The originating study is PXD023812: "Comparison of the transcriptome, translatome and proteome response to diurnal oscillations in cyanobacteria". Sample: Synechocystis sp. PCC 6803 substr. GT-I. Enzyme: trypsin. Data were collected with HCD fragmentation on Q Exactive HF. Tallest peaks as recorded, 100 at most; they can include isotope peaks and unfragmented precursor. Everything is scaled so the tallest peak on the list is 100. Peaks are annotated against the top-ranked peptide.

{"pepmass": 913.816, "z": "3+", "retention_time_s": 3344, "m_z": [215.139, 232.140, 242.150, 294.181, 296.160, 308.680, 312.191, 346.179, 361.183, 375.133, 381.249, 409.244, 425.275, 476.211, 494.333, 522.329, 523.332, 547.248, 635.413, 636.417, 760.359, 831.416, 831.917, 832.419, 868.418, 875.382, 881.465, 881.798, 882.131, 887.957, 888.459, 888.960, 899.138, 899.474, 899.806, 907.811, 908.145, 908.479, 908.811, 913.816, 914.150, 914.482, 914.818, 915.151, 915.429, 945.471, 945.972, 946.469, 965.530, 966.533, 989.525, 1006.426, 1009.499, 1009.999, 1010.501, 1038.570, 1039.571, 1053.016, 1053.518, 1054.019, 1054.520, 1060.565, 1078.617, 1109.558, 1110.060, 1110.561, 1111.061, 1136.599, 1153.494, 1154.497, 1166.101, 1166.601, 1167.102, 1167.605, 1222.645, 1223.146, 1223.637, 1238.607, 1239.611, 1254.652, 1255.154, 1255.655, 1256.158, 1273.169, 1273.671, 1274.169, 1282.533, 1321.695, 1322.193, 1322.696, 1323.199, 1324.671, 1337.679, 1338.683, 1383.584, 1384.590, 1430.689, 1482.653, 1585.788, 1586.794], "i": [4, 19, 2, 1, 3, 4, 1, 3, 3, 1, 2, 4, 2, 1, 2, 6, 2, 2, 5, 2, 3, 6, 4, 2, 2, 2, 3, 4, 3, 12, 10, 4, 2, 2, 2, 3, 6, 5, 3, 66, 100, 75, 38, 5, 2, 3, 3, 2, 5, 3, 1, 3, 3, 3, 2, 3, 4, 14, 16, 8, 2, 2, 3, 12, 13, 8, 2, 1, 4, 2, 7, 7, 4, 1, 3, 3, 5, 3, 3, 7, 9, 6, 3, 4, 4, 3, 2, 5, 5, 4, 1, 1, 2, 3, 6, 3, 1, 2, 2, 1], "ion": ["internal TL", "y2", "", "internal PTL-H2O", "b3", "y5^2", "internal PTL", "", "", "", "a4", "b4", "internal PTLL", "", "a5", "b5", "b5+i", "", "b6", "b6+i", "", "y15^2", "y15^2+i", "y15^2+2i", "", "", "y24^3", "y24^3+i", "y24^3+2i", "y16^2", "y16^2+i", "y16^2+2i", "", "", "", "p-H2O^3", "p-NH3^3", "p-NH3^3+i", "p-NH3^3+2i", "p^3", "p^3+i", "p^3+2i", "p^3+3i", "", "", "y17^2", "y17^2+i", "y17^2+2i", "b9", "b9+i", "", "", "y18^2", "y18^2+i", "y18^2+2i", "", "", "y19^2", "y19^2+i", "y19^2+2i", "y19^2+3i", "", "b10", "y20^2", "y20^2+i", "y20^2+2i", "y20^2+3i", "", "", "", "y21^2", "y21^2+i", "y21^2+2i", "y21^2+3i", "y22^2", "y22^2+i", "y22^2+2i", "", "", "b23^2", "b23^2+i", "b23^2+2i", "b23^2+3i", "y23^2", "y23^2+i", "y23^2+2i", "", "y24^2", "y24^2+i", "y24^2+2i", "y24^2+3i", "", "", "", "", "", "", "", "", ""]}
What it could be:
#1 PPTLLLSQDLPSLNYTTPGDRLDGR (0.99)
Mods: none
Chemical formula: C120H195N33O40
Monoisotopic mass: 2738.4239 Da
Bonds covered: 12 of 24
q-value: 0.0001
Species: Synechocystis sp.
Residues the ladder does not order: P11-D20, R21-D23, G24-R25